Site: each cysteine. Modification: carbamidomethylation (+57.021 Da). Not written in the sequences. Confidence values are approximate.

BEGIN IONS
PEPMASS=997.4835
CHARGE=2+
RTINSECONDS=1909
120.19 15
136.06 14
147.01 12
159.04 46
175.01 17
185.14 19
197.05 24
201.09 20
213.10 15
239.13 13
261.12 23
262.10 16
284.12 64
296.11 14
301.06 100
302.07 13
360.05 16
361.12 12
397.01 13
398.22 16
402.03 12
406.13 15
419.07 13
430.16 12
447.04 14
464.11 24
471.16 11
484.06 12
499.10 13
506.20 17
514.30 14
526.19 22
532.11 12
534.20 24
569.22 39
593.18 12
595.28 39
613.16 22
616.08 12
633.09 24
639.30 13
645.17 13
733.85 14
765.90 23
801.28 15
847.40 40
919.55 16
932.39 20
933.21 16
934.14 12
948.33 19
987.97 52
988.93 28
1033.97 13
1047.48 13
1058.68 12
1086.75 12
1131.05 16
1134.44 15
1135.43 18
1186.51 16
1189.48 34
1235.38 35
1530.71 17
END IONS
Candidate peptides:
- WNYPVVTSDWLVQCAR | 0.99
Chemical formula: C91H132N24O25S; Precursor error: +0.4 ppm; Bond coverage: 9 of 15; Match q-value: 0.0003
Peak identities: immonium Y = 136.06, y_1 = 175.01, b_2-NH3 = 284.12, b_2 = 301.06, y_3 = 406.13, b_3-NH3 = 447.04, b_3 = 464.11, y_4 = 534.20, y_13(2+) = 765.90, y_14(2+) = 847.40, y_7 = 932.39, y_8 = 1047.48, y_9 = 1134.44, y_10 = 1235.38, y_13 = 1530.71

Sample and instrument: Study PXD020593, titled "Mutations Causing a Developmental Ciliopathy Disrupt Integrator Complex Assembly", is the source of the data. Species in the dataset: Drosophila melanogaster and Homo sapiens. The sample was digested using trypsin. For these measurements the instrument was Orbitrap Fusion. MS2 resolution: low (0.5 m/z tolerance).